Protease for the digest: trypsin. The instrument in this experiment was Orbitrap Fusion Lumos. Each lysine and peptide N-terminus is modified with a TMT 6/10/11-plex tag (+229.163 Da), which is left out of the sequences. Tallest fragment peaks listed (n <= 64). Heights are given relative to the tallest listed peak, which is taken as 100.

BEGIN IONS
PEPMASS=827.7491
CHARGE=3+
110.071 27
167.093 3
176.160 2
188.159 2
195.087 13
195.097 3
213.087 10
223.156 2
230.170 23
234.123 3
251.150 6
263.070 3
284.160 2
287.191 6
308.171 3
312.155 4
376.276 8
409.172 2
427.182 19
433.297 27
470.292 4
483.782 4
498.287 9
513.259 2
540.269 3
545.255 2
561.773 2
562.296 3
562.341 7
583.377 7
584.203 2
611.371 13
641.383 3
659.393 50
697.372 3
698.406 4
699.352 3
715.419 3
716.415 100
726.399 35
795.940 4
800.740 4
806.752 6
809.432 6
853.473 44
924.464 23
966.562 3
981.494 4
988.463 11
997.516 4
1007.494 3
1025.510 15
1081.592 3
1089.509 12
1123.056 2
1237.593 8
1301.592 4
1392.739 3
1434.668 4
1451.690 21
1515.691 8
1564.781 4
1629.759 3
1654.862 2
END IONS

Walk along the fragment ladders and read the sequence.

With m/z 827.7491 and charge 3+, the precursor has a neutral mass of 2480.225 Da.

Start at 19.018 (water plus a proton) and follow the y series from the C-terminus:
y1 376.276: +357.258 = K(+229.16)
y2 433.297: +57.021 = G
y3 562.341: +129.044 = E
y4 659.393: +97.052 = P
y5 716.415: +57.022 = G
y6 853.473: +137.058 = H
y7 966.562: +113.089 = L/I
y8 1081.592: +115.030 = D
y? 1392.739: +311.147 = an unresolved gap
What remains between the final y ion and the whole peptide (MH+)? 1088.49 = an unresolved gap

b ladder, starting at 1.007 for a proton, read from the N-terminus:
b1 287.191: +286.184 = G with the terminal +229.16
b3 498.287: +211.096 = a gap that could be N + P
b4 611.371: +113.084 = L/I
b5 726.399: +115.028 = D
b7 988.463: +262.064 = a gap that could be D + M(+15.99), or M + M
b8 1089.509: +101.046 = T
b10 1301.592: +212.083 = a gap that could be D + P
b12 1515.691: +214.099 = a gap that could be D + V

b 1301.592 plus y 1081.592 differs from the neutral mass plus two protons by 99.06 = V

Together the steps give G<gap 211.096>LD<gap 262.064>T<gap 212.083>VDLHGPEGK, with each open stretch written as its mass. Mass does not tell L from I, so L stands for either.

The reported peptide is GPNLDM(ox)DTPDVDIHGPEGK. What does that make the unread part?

PN weighs 211.096, for the gap of 211.096.
M(ox)D weighs 262.062, for the gap of 262.064.
PD weighs 212.080, for the gap of 212.083.
The whole peptide comes to 2480.226 Da, against 2480.225 measured.

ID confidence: very strong
Fragment matches:
376.276: y1
433.297: y2
562.341: y3
659.393: y4
716.415: y5
853.473: y6
966.562: y7
483.782: y7++
1081.592: y8
1392.739: y11
287.191: b1
498.287: b3
611.371: b4
726.399: b5
988.463: b7
1089.509: b8
1301.592: b10
1515.691: b12
641.383: y4-H2O
698.406: y5-H2O
809.432: b6-CH4SO
924.464: b7-CH4SO
1025.510: b8-CH4SO
1237.593: b10-CH4SO
1451.690: b12-CH4SO
1564.781: b13-CH4SO
470.292: a3
583.377: a4
167.093: internal HG-CO
195.087: internal HG
213.087: internal PD
223.156: internal IH-CO
251.150: internal IH
263.070: internal DM(ox)
308.171: internal IHG
312.155: internal PDV
427.182: internal PDVD
540.269: internal PDVDI
110.071: imm H
230.170: intact tag